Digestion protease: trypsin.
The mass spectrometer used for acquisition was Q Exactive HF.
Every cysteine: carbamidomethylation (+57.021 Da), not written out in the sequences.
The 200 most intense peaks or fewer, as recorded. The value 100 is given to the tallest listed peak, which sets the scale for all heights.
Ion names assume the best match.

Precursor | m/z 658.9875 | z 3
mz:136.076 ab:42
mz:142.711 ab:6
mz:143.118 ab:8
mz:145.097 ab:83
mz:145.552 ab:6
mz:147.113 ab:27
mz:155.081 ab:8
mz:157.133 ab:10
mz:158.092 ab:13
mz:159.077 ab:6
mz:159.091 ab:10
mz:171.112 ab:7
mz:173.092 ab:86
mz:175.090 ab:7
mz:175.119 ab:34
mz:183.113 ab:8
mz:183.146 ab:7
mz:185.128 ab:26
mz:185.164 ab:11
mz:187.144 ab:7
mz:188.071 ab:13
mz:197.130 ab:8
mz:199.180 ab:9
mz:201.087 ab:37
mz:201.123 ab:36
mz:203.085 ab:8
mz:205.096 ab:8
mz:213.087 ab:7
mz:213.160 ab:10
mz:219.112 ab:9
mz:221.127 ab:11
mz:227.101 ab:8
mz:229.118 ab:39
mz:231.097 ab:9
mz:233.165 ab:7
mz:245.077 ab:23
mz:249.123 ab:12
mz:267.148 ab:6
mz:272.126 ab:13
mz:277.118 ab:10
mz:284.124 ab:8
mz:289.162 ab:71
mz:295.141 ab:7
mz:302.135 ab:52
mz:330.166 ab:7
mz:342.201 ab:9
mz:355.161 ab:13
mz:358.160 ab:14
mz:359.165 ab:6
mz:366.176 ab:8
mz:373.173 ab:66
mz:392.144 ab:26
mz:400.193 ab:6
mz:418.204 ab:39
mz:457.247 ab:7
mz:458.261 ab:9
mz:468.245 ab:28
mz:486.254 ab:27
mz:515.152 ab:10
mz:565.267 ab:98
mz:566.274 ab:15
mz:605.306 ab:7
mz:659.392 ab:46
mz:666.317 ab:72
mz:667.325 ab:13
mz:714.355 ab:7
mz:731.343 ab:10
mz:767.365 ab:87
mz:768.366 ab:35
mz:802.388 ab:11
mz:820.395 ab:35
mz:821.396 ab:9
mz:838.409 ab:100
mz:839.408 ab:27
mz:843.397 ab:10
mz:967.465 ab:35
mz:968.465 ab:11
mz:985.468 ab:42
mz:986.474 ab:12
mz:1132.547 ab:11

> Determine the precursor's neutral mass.
Multiplying (m/z − 1.00728) by 3 gives a neutral mass of 1973.941 Da.

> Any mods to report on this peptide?
No, there is none to report.

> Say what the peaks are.
a2: 145.097
b2-H2O: 155.081
int AI-CO: 157.133
y1-NH3: 158.092
b2: 173.092
y1: 175.119
int AI: 185.128
int AE: 201.087
int LD-CO: 201.123
int FA: 219.112
int TF-CO: 221.127
int LD: 229.118
int DE: 245.077
int TF: 249.123
int FF-CO: 267.148
int EF: 277.118
b3-H2O: 284.124
y3: 289.162
int FF: 295.141
b3: 302.135
int ILD: 342.201
b4-H2O: 355.161
int LDE: 358.160
int LDE isotope: 359.165
b4: 373.173
int DEF: 392.144
y4-H2O: 400.193
y4: 418.204
a5: 458.261
b5-H2O: 468.245
b5: 486.254
y5: 565.267
y5 isotope: 566.274
y6: 666.317
y6 isotope: 667.325
b7: 714.355
y7: 767.365
y7 isotope: 768.366
y8-H2O: 820.395
y8-H2O isotope: 821.396
y8: 838.409
y8 isotope: 839.408
b8: 843.397
y9-H2O: 967.465
y9-H2O isotope: 968.465
y9: 985.468
y9 isotope: 986.474
y10: 1132.547

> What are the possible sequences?
TAEAILDEFFATTFEGGR
Match confidence: 99%
Other contenders: none in contention

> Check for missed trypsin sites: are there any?
Count: 0.

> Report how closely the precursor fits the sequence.
Calc. m/z 658.9863, error +1.8 ppm.